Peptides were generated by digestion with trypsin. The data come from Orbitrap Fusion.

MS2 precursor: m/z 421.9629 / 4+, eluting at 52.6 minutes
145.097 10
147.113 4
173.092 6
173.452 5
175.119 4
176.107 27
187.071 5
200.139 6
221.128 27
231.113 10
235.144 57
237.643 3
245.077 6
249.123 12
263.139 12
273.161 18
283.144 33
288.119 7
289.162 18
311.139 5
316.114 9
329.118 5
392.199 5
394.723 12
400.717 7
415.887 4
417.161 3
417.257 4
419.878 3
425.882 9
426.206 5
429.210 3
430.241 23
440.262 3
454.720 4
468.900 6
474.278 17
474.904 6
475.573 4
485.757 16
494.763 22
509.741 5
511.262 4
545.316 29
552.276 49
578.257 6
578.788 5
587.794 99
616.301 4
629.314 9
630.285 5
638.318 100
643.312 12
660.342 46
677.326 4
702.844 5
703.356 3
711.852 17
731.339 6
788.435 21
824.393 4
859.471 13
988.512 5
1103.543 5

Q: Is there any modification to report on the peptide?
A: None to report.

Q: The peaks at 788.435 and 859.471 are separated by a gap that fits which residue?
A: The gap amounts to 71.036; the matching residue is alanine (A) at residue mass 71.037.

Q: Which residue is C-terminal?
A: Arginine, written R.

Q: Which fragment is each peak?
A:
mz,ion
638.318,y13++
587.794,y12++
235.144,a2+
552.276,y11++
660.342,y7+
283.144,int(YF-CO)
545.316,y6+
221.128,int(FT-CO)
430.241,y9++
494.763,y10++
788.435,y8+
273.161,y6++
289.162,y3+
474.278,y5+
711.852,y14++
485.757,y10-H2O++
859.471,y9+
394.723,y8++
643.312,y7-NH3+
263.139,b2+
249.123,int(FT)
231.113,int(FT-H2O)
145.097,int(TA-CO)
629.314,y13-H2O++
316.114,int(ADE)
425.882,y13+++
288.119,int(TAD)
173.092,int(TA)
200.139,int(AK)
245.077,int(DE)
474.904,y14+++
187.071,int(AD)
311.139,int(YF)
392.199,y12+++
988.512,y10+
1103.543,y11+
702.844,y14-H2O++
578.788,y12-H2O++
417.257,y4+
175.119,y1+
417.161,int(TADE)
237.643,y5++

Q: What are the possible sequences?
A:
1. VYFTADEAKDAGKGGR (confident, 99%)

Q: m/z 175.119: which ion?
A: m/z 175.119 corresponds to y1+, i.e. the last residue (R), charge 1+.

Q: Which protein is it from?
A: Pyruvate, phosphate dikinase (ppdK, A0A3E2VQK9, Enterocloster citroniae), residues 407 to 422; it is shared, with other genes numbering 2.

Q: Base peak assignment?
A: What appears at m/z 638.318 is y13++, namely the last 13 residues (TADEAKDAGKGGR), charge 2+.

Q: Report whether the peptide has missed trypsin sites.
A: Missed cleavages: 2; C-terminal to K9 and K13.